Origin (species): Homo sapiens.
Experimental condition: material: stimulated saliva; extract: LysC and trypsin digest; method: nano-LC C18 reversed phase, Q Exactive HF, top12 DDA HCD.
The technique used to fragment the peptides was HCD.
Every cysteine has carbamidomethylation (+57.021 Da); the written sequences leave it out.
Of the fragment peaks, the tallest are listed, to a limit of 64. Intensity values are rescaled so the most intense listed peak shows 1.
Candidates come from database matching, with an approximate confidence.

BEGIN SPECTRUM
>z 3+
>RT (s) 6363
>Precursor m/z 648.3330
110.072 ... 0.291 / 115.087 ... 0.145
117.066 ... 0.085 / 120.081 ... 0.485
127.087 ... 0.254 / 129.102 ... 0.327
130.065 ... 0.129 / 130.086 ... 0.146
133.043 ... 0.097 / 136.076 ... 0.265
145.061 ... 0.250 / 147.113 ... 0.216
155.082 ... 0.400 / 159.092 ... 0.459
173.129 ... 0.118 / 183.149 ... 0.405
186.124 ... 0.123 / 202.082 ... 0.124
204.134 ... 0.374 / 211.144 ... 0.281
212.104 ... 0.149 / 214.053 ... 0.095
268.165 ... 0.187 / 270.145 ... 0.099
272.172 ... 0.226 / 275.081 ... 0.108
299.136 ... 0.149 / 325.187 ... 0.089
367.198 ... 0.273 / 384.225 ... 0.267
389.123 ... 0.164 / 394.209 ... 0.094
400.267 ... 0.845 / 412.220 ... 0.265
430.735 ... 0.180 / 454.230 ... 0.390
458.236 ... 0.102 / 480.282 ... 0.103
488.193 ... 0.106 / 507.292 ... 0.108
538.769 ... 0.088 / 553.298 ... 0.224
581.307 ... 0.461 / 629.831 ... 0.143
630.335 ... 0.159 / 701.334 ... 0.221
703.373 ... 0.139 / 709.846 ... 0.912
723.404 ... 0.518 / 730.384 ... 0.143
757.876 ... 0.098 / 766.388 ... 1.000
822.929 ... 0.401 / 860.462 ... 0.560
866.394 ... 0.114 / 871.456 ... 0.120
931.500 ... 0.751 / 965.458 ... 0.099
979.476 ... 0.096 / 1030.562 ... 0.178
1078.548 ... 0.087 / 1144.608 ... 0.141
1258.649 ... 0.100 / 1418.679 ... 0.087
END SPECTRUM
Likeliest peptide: SGGPLLCNNVAHGIVSYGK (prob. 99%)
Modified residues: only the fixed ones | Formula: C84H135N25O26S | Calculated mass: 1941.9731 Da | Explained intensity: 77% | Bonds covered: 16 of 18 | Protein: Cathepsin G (CTSG, P08311)
Matched peaks: [(110.072, "immonium H"), (117.066, "a2"), (127.087, "GP-CO internal"), (129.102, "y1-H2O"), (130.086, "y1-NH3"), (133.043, "immonium C(cam)"), (136.076, "immonium Y"), (145.061, "b2"), (147.113, "y1"), (155.082, "GP internal"), (183.149, "PL-CO internal"), (186.124, "y2-H2O"), (202.082, "b3"), (204.134, "y2"), (211.144, "PL internal"), (212.104, "GGP internal"), (268.165, "GPL internal"), (275.081, "CN internal"), (299.136, "b4"), (325.187, "GGPL internal"), (367.198, "y3"), (384.225, "a5"), (389.123, "CNN internal"), (394.209, "b5-H2O"), (412.220, "b5"), (430.735, "y8(2+)"), (454.230, "y4"), (488.193, "CNNV internal"), (507.292, "b6-H2O"), (553.298, "y5"), (581.307, "y16(3+)"), (629.831, "y12(2+)"), (630.335, "y12(2+) iso1"), (701.334, "y13-NH3(2+)"), (709.846, "y13(2+)"), (723.404, "y7"), (757.876, "y14-NH3(2+)"), (766.388, "y14(2+)"), (822.929, "y15(2+)"), (860.462, "y8"), (871.456, "y16(2+)"), (931.500, "y9"), (1030.562, "y10"), (1144.608, "y11"), (1258.649, "y12"), (1418.679, "y13")]